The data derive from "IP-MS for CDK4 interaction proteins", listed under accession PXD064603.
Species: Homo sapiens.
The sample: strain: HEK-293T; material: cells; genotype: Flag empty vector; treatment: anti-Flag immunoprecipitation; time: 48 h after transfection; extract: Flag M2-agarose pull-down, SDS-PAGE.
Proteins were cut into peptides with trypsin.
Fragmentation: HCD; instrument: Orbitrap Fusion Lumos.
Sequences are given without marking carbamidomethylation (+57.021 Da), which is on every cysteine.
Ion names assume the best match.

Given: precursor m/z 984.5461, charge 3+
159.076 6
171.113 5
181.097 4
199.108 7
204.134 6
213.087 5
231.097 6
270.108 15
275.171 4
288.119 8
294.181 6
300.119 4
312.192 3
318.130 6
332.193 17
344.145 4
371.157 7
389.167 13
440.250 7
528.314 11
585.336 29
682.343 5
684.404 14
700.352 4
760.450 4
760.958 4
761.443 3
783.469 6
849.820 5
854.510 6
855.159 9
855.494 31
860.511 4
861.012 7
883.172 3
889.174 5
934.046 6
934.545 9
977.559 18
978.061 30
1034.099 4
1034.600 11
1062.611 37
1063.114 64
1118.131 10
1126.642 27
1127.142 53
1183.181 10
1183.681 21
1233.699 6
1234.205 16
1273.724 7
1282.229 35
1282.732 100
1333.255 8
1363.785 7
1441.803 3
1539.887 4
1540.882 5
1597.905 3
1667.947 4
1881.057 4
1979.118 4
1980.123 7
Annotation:
204.134 → y2 +GK
275.171 → y3 +A
332.193 → y4 +G
528.314 → y6 +PV
585.336 → y7 +G
684.404 → y8 +V
783.469 → y9 +V
854.510 → y10 +A
1363.785 → y15
760.450 → y16++ +R
860.511 → y18++ +TV
934.046 → y19++ +F
977.559 → y20++ +S
1034.099 → y21++ +L
1062.611 → y22++ +G
1126.642 → y23++ +Q
1183.181 → y24++ +L
1233.699 → y25++ +T
1282.229 → y26++ +P
159.076 → b2 +AS
288.119 → b3 +E
389.167 → b4 +T
700.352 → b7 +PTL
1118.131 → y23-NH3++
1273.724 → y26-NH3++
270.108 → b3-H2O
371.157 → b4-H2O
682.343 → b7-H2O
171.113 → internal GL
181.097 → internal TP-H2O
199.108 → internal TP
213.087 → internal ET-H2O
231.097 → internal ET
294.181 → internal PTL-H2O
300.119 → internal SET-H2O
312.192 → internal PTL
318.130 → internal SET
440.250 → internal PTLQ
760.958 → y16++ iso1
861.012 → y18++ iso1
934.545 → y19++ iso1
978.061 → y20++ iso1
1063.114 → y22++ iso1
1127.142 → y23++ iso1
1183.681 → y24++ iso1
1282.732 → y26++ iso1
Peptide: ASETPTLQGLSFTVRPGELLAVVGPVGAGK 99%
Modifications: none; Matched intensity: 84%; Bond coverage: 21 of 29; Source protein: ATP-binding cassette sub-family C member 4 (ABCC4, O15439); Taxon: Homo sapiens; Measured neutral mass: 2950.616 Da; Order taken from the database: A1-S2, T13-V14, P16-L20, P25-V26, G29-K30